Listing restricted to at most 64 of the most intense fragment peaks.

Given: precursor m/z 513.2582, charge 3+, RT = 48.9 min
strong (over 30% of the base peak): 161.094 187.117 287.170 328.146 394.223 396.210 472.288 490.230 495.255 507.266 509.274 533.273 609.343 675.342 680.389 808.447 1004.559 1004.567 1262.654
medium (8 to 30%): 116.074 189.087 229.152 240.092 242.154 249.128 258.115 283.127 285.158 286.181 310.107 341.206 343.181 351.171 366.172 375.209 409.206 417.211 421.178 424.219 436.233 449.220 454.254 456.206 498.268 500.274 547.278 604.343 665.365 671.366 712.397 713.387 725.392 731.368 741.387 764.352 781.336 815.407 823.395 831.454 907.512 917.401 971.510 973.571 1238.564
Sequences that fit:
- STSEEPVQAHPSIR	0.70
- STTDEPVQAHPSIR	0.25
Peak labels (best match): 161.094 [a2], 189.087 [b2], 396.210 [y7-NH3^2], 436.233 [internal VQAH], 454.254 [y8^2], 472.288 [y4], 609.343 [y5], 675.342 [y12^2], 680.389 [y6], 808.447 [y7], 907.512 [y8], 1004.567 [y9], 1262.654 [y11]

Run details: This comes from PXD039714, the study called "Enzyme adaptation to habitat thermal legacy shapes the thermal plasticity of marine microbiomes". Native proteomes of marine sediment microbial communities from sites along a latitudinal temperature gradient were analysed by shotgun proteomics. The study asks whether enzyme thermal adaptation to habitat temperature (mean annual temperature and variability) explains microbiome thermal plasticity. Sample details: organism: marine sediment microbial community; material: marine sediment proteome. The enzyme used for digestion was trypsin. MS instrument: TripleTOF 5600.